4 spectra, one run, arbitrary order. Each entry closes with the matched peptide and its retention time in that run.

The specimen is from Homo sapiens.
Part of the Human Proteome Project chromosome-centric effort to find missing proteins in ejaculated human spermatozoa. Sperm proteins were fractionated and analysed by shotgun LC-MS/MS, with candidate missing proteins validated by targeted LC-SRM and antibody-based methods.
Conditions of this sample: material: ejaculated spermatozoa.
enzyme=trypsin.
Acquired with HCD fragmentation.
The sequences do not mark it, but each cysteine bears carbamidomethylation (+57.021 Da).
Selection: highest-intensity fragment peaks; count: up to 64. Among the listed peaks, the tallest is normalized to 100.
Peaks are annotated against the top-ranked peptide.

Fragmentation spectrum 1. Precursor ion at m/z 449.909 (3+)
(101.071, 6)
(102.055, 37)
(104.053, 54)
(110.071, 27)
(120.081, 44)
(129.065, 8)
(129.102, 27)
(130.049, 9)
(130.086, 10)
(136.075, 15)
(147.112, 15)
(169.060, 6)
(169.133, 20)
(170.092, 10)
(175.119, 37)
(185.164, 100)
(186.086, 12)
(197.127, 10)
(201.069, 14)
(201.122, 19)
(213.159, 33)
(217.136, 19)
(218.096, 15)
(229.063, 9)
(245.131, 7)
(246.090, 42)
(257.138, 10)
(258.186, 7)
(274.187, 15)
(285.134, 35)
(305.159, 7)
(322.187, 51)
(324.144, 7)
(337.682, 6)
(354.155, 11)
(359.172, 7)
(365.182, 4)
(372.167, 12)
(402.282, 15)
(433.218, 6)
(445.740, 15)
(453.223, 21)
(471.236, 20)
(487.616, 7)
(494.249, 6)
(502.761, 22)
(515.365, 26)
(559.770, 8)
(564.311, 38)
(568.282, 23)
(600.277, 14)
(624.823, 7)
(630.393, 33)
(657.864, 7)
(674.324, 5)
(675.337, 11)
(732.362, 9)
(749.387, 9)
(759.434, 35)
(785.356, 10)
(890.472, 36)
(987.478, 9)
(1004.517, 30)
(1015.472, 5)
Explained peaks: Imm-E 102.055; Imm-M 104.053; y1 175.119; a2 185.164; b2 213.159; int. LM-CO 217.136; int. MN-CO 218.096; int. LM 245.131; int. MN 246.090; y4^2 258.186; y2 274.187; int. LMN 359.172; y3 402.282; y7^2 445.740; y8-NH3^2 494.249; y8^2 502.761; y4 515.365; y9-NH3^2 559.770; y9^2 568.282; y10^2 624.823; y5 630.393; y6 759.434; y7 890.472; y8 1004.517
Candidate: VLMNMEDIKVR
Probability: 99%
Recorded at 52.0 min

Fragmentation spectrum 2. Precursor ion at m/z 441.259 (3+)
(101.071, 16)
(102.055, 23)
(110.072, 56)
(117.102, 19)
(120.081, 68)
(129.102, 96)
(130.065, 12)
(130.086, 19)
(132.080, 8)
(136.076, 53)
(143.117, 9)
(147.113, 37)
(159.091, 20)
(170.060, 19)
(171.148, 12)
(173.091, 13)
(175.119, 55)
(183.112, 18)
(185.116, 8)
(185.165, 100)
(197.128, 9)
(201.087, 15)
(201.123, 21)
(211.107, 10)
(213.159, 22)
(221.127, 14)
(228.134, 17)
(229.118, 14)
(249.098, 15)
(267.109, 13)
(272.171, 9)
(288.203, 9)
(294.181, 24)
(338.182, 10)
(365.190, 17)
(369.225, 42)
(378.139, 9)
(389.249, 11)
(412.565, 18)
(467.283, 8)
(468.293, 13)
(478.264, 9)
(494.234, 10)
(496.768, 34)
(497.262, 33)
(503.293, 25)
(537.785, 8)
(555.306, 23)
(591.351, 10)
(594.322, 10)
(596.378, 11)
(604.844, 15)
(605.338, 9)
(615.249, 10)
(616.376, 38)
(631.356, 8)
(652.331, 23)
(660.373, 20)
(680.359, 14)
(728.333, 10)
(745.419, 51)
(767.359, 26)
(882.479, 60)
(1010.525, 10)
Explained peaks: Imm-Q 101.071; Imm-E 102.055; Imm-H 110.072; y1 175.119; a2 185.165; b2 213.159; y2 288.203; int. VQH 365.190; y3 389.249; int. VQHE 494.234; y8-H2O^2 496.768; y8-NH3^2 497.262; y4 503.293; y9^2 555.306; y10^2 604.844; y5 616.376; y6 745.419; y7 882.479
Candidate: LVVQHEINTLR
Probability: 99%
Recorded at 35.9 min

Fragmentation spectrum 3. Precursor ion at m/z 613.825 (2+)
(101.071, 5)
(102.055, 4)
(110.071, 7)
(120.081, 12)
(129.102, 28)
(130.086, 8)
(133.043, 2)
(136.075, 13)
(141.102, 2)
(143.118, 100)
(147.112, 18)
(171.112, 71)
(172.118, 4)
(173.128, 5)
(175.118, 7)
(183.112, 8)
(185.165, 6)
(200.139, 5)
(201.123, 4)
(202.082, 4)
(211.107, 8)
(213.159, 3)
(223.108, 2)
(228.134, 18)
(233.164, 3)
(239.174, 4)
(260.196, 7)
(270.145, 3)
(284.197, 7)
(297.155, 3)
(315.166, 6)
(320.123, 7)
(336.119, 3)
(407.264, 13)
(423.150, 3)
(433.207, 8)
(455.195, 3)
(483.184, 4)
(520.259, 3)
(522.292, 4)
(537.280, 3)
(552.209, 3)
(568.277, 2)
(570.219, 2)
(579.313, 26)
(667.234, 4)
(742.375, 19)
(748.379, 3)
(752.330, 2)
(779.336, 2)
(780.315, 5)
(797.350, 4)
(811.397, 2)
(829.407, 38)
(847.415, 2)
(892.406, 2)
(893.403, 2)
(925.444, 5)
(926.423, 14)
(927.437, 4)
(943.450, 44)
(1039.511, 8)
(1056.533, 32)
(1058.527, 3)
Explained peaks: Imm-F 120.081; y1-H2O 129.102; y1-NH3 130.086; Imm-Y 136.075; a2 143.118; y1 147.112; b2 171.112; b2 iso1 172.118; int. VL-CO 185.165; int. LN-CO 200.139; int. NS 202.082; int. VL 213.159; int. LN 228.134; y2 260.196; b3 284.197; int. LNS-H2O 297.155; int. LNS 315.166; int. GDF 320.123; int. YGD 336.119; y3 407.264; int. SYGD 423.150; int. GDFI 433.207; int. YGDF 483.184; y9-NH3^2 520.259; y4 522.292; y5 579.313; y6 742.375; y7-H2O 811.397; y7 829.407; y8-H2O 925.444; y8-NH3 926.423; y8 943.450; y9-NH3 1039.511; y9 1056.533
Candidate: AVLNSYGDFIK
Probability: 99%
Recorded at 57.2 min

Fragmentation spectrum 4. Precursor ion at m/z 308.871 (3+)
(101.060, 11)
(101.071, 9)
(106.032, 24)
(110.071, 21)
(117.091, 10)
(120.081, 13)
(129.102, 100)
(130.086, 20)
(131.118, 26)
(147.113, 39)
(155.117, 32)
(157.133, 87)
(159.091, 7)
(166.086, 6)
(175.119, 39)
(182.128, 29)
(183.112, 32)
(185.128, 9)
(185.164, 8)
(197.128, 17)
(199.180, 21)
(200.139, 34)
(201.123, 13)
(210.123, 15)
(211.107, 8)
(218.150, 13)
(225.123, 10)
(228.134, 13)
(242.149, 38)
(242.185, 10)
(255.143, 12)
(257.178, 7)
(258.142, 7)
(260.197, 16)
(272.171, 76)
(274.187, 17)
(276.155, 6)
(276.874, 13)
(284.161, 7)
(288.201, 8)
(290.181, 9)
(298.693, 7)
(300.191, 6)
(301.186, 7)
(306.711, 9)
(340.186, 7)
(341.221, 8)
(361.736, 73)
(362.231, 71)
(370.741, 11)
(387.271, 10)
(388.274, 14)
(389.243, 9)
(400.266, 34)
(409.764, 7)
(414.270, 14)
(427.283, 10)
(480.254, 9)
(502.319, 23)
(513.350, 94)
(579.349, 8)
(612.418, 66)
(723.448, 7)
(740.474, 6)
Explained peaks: Imm-Q 101.071; a2 157.133; y1 175.119; b2 185.128; y2-NH3 255.143; y4^2 257.178; y2 272.171; y5^2 306.711; int. LQV 341.221; y6-NH3^2 362.231; y6^2 370.741; y3 400.266; y7^2 427.283; y4 513.350; y5 612.418; y6-NH3 723.448; y6 740.474
Candidate: ALQVLKPR
Probability: 99%
Recorded at 23.0 min